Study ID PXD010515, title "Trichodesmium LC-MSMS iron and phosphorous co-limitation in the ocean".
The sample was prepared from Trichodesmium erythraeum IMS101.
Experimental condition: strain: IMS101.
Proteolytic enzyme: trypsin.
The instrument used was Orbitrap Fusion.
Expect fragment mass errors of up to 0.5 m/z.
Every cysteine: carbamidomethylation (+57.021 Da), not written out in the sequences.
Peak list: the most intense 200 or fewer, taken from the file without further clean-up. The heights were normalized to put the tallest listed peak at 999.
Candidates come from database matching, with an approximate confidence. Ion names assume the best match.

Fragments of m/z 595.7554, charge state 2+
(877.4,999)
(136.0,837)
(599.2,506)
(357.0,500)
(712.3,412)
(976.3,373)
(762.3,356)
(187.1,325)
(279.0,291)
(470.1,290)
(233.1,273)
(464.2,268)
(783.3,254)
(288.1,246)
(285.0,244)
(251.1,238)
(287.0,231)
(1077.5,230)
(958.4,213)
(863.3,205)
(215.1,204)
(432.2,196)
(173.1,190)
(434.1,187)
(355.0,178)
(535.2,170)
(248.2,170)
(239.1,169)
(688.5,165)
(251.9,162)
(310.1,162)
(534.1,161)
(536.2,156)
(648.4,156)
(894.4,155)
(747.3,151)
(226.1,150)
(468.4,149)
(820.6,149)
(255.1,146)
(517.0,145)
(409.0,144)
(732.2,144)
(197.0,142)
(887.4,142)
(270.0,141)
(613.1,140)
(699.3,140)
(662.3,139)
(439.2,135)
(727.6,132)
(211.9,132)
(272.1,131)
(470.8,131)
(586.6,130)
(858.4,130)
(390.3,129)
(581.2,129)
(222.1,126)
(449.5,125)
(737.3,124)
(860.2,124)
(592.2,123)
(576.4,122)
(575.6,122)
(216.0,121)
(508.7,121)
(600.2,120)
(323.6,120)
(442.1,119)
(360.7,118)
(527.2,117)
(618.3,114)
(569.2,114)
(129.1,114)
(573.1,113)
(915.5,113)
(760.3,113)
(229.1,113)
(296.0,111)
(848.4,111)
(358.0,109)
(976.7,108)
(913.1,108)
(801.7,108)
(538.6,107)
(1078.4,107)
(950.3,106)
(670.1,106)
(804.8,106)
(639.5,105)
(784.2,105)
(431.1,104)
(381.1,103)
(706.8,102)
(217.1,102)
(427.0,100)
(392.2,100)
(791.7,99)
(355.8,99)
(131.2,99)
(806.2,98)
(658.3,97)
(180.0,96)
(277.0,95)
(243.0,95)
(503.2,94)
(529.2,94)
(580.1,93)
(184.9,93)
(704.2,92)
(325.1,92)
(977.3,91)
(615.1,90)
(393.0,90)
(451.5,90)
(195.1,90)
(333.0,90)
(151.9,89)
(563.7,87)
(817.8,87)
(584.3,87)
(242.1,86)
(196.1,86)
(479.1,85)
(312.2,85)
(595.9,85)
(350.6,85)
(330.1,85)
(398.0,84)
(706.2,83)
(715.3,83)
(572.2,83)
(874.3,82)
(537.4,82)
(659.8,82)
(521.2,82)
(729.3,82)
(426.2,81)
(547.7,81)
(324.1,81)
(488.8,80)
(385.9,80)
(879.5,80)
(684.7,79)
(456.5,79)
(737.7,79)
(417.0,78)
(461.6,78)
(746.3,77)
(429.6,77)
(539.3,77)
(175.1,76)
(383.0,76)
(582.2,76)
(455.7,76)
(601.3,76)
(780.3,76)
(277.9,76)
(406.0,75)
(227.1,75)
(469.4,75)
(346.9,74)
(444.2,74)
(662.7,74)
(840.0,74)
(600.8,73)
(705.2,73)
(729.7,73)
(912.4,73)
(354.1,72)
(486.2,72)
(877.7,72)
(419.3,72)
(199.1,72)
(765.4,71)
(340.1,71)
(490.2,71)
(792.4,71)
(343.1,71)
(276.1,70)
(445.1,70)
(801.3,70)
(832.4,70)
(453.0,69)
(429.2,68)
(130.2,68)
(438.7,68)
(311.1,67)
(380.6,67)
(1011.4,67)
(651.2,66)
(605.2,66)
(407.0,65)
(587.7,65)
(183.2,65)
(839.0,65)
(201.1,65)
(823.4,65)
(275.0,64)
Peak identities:
y2 +YK 310.1
y3 +C 470.1
y4 +E 599.2
y5 +I 712.3
y5++ 357.0
y6 +A 783.3
y7 +E 912.4
b2 +YD 279.0
b4 +EA 479.1
b5 +I 592.2
y1-H2O 129.1
a2 251.1
y4 13C 600.2
y6 13C 784.2
Interpretation: YDEAIECYK (0.99)
Modified residues: only the fixed ones | Elemental formula: C52H75N11O19S | Calculated monoisotopic mass: 1189.4961 Da | Error: +0.1 ppm | Matched intensity: 13% | Cleavages seen: 6 of 8 | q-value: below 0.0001 | Protein: TPR repeat (Tery_1518, Q115M2) | Observed mass: 1189.496 Da | Residues the ladder does not order: Y1-D2, Y8-K9